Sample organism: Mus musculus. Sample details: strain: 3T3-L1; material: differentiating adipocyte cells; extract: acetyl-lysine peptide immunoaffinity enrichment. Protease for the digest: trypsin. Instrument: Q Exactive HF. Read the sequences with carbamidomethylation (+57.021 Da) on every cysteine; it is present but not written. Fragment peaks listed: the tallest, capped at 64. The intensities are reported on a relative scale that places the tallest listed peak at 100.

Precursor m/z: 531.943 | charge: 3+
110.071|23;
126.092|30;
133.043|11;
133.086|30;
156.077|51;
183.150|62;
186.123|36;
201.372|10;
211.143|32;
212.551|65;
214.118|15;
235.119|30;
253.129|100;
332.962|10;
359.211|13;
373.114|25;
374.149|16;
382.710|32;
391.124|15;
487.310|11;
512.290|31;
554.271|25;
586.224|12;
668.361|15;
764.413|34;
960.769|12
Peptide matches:
1. NVCTELLPIMK[Acetyl]PH (prob. 99%)
PTMs: acetylation on K11
Chemical formula: C70H116N18O20S2
Theoretical neutral mass: 1592.8055 Da
Backbone bonds with an ion: 6 of 12
Source protein: Carbonyl reductase [NADPH] 3 (Cbr3, Q8K354)
Position in protein: 120-132
Organism: Mus musculus
Assigned peaks:
110.071|23 (immonium H);
126.092|30 (immonium K(ac)-NH3);
133.043|11 (immonium C(cam));
133.086|30 (unknown);
156.077|51 (y1);
183.150|62 (internal-LP-CO);
186.123|36 (a2);
201.372|10 (unknown);
211.143|32 (internal-LP);
212.551|65 (unknown);
214.118|15 (b2);
235.119|30 (y2-H2O);
253.129|100 (y2);
332.962|10 (unknown);
359.211|13 (unknown);
373.114|25 (unknown);
374.149|16 (b3);
382.710|32 (y6++);
391.124|15 (unknown);
487.310|11 (unknown);
512.290|31 (internal-PIMK[Acetyl]);
554.271|25 (y4);
586.224|12 (b5-H2O);
668.361|15 (unknown);
764.413|34 (y6);
960.769|12 (unknown)